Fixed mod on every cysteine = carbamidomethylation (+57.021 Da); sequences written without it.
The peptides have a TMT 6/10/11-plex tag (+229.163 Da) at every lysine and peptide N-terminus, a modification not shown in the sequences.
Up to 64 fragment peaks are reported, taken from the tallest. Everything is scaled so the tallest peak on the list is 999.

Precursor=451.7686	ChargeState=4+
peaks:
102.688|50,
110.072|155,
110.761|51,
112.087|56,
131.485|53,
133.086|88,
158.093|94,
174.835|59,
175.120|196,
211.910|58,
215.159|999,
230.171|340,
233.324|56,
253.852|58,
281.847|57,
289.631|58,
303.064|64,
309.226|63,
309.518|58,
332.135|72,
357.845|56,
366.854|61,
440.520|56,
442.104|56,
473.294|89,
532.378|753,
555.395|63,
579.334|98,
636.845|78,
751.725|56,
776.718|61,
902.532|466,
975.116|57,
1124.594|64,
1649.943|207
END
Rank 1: TKQEPDDKR, 98%
Mods: only the fixed ones | Calculated monoisotopic mass: 1803.0459 Da | Explained intensity: 44% | From protein: Phosphoinositide 3-kinase regulatory subunit 4 (PIK3R4, Q99570) | Position in protein: 836-844 | Organism: Homo sapiens | Neutral mass: 1803.045 Da | Residues the ladder does not order: T1-E4, P5-D6
Ions assigned:
175.120	y1
532.378	y2
473.294	b4^2
579.334	b6^2
636.845	b7^2
158.093	y1-17
902.532	precursor^2
112.087	imm(R-17)
230.171	tag ion

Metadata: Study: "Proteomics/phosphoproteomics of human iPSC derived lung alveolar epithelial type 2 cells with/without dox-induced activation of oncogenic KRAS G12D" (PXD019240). Origin (species): Homo sapiens. Conditions of this sample: strain: iPSC line with NKX2-1 GFP and SFTPC tdTomato reporters; material: iPSC-derived alveolar epithelial type 2 cells; genotype: doxycycline-inducible KRAS G12D in AAVS1; extract: whole proteome; tmt mix: doxycycline vs vehicle. enzyme=trypsin. Note that the instrument was Q Exactive HF-X. These are deconvoluted peaks, so an ion of higher charge, the precursor included, can appear at its 1+ m/z.